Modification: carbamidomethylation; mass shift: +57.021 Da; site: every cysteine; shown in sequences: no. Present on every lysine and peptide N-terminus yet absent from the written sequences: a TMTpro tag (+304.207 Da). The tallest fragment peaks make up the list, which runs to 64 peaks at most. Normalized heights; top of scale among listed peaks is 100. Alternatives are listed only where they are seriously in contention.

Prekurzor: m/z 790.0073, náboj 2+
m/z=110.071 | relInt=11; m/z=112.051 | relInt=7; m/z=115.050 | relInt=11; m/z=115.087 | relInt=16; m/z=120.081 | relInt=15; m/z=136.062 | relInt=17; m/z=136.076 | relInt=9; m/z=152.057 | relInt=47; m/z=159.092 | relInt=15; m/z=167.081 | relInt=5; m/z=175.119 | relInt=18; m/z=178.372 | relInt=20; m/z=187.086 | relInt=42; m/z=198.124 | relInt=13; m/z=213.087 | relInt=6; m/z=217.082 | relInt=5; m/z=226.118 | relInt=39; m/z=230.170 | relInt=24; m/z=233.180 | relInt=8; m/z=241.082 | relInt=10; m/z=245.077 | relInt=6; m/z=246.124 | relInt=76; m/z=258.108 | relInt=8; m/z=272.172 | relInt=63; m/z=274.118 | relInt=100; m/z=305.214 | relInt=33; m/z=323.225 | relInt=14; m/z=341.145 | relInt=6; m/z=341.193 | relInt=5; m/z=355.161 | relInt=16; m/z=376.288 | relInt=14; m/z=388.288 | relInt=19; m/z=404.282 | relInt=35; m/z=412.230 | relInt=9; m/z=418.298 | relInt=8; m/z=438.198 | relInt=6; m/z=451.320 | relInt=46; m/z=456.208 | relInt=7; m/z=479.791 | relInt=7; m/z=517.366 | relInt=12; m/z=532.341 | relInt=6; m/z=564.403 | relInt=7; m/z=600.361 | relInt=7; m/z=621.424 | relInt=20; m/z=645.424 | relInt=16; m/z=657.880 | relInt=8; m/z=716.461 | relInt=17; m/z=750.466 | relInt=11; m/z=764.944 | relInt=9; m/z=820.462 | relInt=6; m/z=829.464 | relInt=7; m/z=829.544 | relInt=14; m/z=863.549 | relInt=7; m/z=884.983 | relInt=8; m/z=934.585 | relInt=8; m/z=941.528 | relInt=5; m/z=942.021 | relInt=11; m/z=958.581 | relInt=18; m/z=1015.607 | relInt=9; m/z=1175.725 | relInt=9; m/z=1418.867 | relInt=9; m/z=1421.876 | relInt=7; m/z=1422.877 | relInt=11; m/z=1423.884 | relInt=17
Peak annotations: y1 (451.320), y2 (564.403), y3 (621.424), y4 (750.466), y5 (863.549), y6 (934.585), y8 (1175.725), b1 (404.282), b2 (517.366), b3 (645.424), b4 (716.461), b5 (829.544), b6 (958.581), b7 (1015.607), a1 (376.288), intact tag (305.214)
Call: VLQALEGLK (prob. 99%)
Modifications: only the fixed ones | Precursor error: -0.1 ppm | Intensity explained: 26% | Backbone bonds with an ion: 8 of 8 | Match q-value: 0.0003 | Species: Mus musculus | Observed mass: 1578.000 Da | Order taken from the database: none

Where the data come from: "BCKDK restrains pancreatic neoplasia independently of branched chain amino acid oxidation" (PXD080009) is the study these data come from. Material from Mus musculus was analysed. The sample: material: pancreas tissue; extract: phosphopeptide enrichment (Fe-NTA). Digestion was done with trypsin. The fragmentation method was HCD, and the measurements were made on Orbitrap Fusion Lumos.